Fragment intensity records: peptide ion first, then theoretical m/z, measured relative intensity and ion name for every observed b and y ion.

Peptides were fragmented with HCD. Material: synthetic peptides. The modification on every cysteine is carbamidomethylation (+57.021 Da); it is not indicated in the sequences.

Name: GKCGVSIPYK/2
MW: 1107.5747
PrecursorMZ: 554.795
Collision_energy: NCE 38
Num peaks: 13
147.113 31 y1+
186.124 29 b2+
310.176 25 y2+
346.154 10 b3+
407.229 100 y3+
502.244 4 b5+
520.313 5 y4+
589.276 2 b6+
607.345 5 y5+
702.360 6 b7+
763.435 10 y7+
923.466 10 y8+
962.476 2 b9+

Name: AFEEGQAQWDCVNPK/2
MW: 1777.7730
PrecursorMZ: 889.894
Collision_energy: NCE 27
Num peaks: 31
147.113 6 y1+
219.113 60 b2+
244.166 75 y2+
348.155 32 b3+
358.208 51 y3+
457.277 8 y4+
477.198 20 b4+
534.219 9 b5+
559.258 2 y9++
617.308 31 y5+
623.288 2 y10++
651.798 3 y11++
662.278 24 b6+
716.320 13 y12++
732.334 58 y6+
733.315 35 b7+
780.841 10 y13++
854.375 4 y14++
861.374 14 b8+
918.414 94 y7+
1046.472 71 y8+
1047.453 30 b9+
1117.510 100 y9+
1162.480 4 b10+
1245.568 18 y10+
1302.590 59 y11+
1322.511 2 b11+
1421.579 3 b12+
1431.632 22 y12+
1535.622 6 b13+
1560.675 9 y13+

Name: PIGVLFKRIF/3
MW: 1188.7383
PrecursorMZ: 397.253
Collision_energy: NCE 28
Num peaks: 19
166.086 6 y1+
211.144 11 b2+
268.166 10 b3+
279.170 2 y2+
282.187 4 y4++
355.721 15 y5++
367.234 25 b4+
412.263 37 y6++
435.271 16 y3+
456.295 3 b8++
461.797 11 y7++
480.318 10 b5+
490.308 100 y8++
546.850 81 y9++
563.366 41 y4+
710.435 36 y5+
823.519 19 y6+
922.587 2 y7+
979.609 4 y8+

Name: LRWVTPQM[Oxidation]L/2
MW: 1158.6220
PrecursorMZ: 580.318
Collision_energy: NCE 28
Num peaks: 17
132.102 2 y1+
270.192 5 b2+
279.137 33 y2+
377.224 3 b6++
407.196 3 y3+
441.253 14 b7++
456.272 3 b3+
504.249 54 y4+
514.771 23 b8++
555.340 34 b4+
605.296 17 y5+
656.388 100 b5+
753.441 1 b6+
881.499 58 b7+
890.444 1 y7+
1028.535 7 b8+
1046.545 2 y8+

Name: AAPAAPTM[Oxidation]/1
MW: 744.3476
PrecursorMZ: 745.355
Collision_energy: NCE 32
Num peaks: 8
166.053 20 y1+
240.134 31 b3+
267.101 15 y2+
311.171 14 b4+
364.154 100 y3+
382.208 14 b5+
435.191 20 y4+
603.281 23 y6+